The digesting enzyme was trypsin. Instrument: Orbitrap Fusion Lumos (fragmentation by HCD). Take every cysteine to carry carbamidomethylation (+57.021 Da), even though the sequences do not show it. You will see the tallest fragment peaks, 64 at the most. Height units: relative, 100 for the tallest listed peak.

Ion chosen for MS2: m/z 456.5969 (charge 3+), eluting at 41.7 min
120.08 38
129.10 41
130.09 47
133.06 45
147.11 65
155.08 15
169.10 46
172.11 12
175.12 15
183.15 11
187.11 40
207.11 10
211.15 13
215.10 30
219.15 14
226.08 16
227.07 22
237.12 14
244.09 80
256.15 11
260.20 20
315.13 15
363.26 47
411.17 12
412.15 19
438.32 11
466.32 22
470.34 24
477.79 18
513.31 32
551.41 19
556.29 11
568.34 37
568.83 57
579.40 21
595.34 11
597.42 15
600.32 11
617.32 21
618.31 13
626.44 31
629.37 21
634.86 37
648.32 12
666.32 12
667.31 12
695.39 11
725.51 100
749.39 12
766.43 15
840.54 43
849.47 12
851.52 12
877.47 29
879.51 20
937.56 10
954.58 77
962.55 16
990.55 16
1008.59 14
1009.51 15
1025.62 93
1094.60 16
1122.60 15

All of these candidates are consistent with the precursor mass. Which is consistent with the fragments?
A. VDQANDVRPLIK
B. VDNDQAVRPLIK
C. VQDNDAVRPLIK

A fits best. For the b and y ions, the match counts are 13 for A, 8 for B and 9 for C.

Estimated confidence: very strong
Ions assigned:
129.10,y1-H2O
130.09,y1-NH3
147.11,y1
183.15,internal-PL-CO
187.11,a2
211.15,internal-PL
215.10,b2
244.09,internal-DQ
260.20,y2
315.13,internal-DQA
363.26,y6²⁺
466.32,internal-VRPL
470.34,y4
477.79,y8²⁺
513.31,y9²⁺
568.34,y10-H2O²⁺
568.83,y10-NH3²⁺
626.44,y5
634.86,y11²⁺
725.51,y6
840.54,y7
937.56,y8-NH3
954.58,y8
1008.59,y9-NH3
1025.62,y9